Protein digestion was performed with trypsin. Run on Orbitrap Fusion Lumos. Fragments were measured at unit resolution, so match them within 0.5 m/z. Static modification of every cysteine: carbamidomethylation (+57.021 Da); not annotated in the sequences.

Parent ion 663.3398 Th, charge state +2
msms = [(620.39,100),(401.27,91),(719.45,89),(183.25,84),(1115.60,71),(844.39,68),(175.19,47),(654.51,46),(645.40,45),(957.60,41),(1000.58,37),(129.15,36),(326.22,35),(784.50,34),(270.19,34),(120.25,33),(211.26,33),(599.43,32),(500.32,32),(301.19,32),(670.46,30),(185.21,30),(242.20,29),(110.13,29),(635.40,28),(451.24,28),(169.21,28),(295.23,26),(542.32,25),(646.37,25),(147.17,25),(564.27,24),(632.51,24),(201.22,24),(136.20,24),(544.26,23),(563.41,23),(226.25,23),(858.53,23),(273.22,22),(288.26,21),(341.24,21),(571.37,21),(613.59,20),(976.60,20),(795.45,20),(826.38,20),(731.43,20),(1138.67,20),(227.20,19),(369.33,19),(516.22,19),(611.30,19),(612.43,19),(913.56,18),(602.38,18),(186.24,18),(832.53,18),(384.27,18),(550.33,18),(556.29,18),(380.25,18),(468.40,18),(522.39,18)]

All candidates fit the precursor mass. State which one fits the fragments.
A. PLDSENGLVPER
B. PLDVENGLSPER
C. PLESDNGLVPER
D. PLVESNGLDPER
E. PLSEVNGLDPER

Candidate A: PLDSENGLVPER.

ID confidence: almost certain, 99%
Annotation:
- 401.27: y3
- 183.25: a2
- 1115.60: y10
- 175.19: y1
- 654.51: precursor-H2O++
- 1000.58: y9
- 326.22: b3
- 784.50: y7
- 211.26: b2
- 500.32: y4
- 670.46: y6
- 542.32: b5
- 826.38: b8
- 913.56: y8
- 384.27: y3-NH3